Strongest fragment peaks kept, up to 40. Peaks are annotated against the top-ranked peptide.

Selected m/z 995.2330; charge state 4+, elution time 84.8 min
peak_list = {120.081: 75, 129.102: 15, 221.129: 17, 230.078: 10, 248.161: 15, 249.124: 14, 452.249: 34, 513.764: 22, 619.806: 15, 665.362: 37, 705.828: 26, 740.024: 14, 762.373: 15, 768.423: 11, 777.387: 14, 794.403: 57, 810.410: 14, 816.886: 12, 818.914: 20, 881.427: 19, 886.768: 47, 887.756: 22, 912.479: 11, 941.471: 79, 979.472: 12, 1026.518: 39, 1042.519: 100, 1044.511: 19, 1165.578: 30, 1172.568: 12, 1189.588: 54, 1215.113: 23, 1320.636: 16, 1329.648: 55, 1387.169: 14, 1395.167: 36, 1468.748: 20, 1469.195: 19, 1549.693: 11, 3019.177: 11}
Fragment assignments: y2 +TK 248.161, y4 +GF 452.249, y6 +NV 665.362, y7 +E 794.403, y8 +F 941.471, y9 +T 1042.519, y10 +F 1189.588, y11 +M 1320.636, y13 +ND 1549.693, y15++ +LV 881.427, b2++ +KK 129.102, b7 768.423, b9 +GS 912.479, b10 +N 1026.518, b10++ 513.764, b12++ +PD 619.806, b14++ +GD 705.828, b15++ +L 762.373, b16++ +L 818.914, b21++ 1165.578, b21+++ 777.387, b22++ +V 1215.113, b22+++ 810.410, b24++ +ND 1329.648, b24+++ 886.768, b25++ +M 1395.167, b26+++ +F 979.472, y10-NH3 1172.568, int FT-CO 221.129, int ND 230.078, int FT 249.124, Imm-F 120.081
Assignment: KKPDLADGSNPDGDLLQEHWLVNDMFTFENVGFTK (confident)
Modifications: none
Mass error: +2.2 ppm
Intensity explained: 88%
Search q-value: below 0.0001
Protein: Guanine nucleotide exchange factor MSS4 (Rabif, Q91X96)
Residues: 50-84
Organism: Mus musculus
Neutral mass: 3976.903 Da
Order not fixed by the main ion series: P3-D7, G8-S9, P11-D12, G13-D14, Q17-W20, N23-D24, N30-V31, G32-F33, T34-K35

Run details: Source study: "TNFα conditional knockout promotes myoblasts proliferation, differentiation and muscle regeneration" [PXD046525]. The sample was prepared from Mus musculus. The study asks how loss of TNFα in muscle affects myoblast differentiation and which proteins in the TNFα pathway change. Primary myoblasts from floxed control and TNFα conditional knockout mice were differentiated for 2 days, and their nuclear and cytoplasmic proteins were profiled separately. Protein cleavage by trypsin. The instrument was Orbitrap Exploris 480, and the fragmentation method was HCD.